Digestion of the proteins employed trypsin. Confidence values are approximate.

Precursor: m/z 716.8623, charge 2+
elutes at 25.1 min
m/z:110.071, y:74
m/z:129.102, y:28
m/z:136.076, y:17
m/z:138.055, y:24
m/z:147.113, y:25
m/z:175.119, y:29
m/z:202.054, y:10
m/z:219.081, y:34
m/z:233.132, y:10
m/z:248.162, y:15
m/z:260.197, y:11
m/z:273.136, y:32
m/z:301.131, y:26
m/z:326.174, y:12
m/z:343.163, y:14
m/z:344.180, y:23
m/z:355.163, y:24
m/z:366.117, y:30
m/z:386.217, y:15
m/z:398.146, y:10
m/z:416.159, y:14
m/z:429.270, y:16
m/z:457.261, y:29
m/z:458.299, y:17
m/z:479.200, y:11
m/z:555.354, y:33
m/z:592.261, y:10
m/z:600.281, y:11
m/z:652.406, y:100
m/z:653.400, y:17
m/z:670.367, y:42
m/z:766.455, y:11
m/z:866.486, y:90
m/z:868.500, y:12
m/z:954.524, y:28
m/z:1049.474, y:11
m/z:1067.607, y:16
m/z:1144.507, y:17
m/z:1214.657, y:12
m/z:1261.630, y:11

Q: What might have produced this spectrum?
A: AM[Oxidation]M[Oxidation]LSTNPPPITK 99%

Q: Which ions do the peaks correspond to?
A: 129.102 y(1)-H2O; 147.113 y(1); 219.081 b(2); 248.162 y(2); 366.117 b(3); 458.299 y(4); 479.200 b(4); 555.354 y(5); 652.406 y(6); 766.455 y(7); 954.524 y(9); 1067.607 y(10); 1214.657 y(11)